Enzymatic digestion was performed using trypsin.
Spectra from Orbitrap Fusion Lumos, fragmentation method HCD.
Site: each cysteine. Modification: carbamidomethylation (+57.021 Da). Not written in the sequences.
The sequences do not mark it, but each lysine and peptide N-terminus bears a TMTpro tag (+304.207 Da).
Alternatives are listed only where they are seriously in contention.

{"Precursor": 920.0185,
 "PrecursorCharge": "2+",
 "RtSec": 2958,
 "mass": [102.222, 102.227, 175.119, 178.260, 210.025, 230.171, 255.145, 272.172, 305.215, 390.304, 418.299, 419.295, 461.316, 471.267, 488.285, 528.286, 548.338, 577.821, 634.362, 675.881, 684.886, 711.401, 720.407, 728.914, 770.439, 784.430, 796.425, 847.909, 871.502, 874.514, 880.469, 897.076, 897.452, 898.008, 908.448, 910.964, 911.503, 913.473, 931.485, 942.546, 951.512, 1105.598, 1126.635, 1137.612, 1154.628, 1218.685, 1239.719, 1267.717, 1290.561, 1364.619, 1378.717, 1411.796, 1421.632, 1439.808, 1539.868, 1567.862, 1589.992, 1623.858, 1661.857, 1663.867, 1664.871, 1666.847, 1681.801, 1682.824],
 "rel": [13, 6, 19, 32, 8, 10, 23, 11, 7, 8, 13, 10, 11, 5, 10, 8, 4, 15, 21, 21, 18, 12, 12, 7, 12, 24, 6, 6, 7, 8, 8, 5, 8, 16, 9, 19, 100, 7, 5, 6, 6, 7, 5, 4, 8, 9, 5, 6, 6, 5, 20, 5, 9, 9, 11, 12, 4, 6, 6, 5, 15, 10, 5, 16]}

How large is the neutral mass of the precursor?
Mass (neutral) 1838.022 Da, computed as (m/z − 1.00728) × 2.

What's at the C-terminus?
Arginine, written R.

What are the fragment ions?
y1 = 175.119 | y2 = 272.172 | y4 = 471.267 | y8 = 871.502 | y9 = 942.546 | y10 = 1105.598 | y11 = 1218.685 | y12 = 1378.717 | b1 = 461.316 | b6^2 = 528.286 | b7 = 1154.628 | b7^2 = 577.821 | b8 = 1267.717 | b8^2 = 634.362 | b9^2 = 684.886 | b10 = 1439.808 | b10^2 = 720.407 | b11 = 1567.862 | b11^2 = 784.430 | y2-NH3 = 255.145 | b4-NH3 = 880.469 | b5-NH3 = 951.512 | b7-NH3 = 1137.612 | b9-H2O^2 = 675.881 | b10-H2O^2 = 711.401 | a7 = 1126.635 | a8 = 1239.719 | a11 = 1539.868 | parent-NH3^2 = 911.503 | whole tag = 305.215

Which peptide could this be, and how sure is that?
RCLYASVLTAQPR [almost certain, 99%]

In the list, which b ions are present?
b1, b6, b7, b8, b9, b10 and b11.

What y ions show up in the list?
y1, y2, y4, y8, y9, y10, y11 and y12.

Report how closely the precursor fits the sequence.
Since the calculated m/z is 920.0151, the error works out to +3.7 ppm.

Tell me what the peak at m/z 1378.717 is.
The peak at m/z 1378.717 belongs to y12, i.e. the last 12 residues (CLYASVLTAQPR), charge 1+.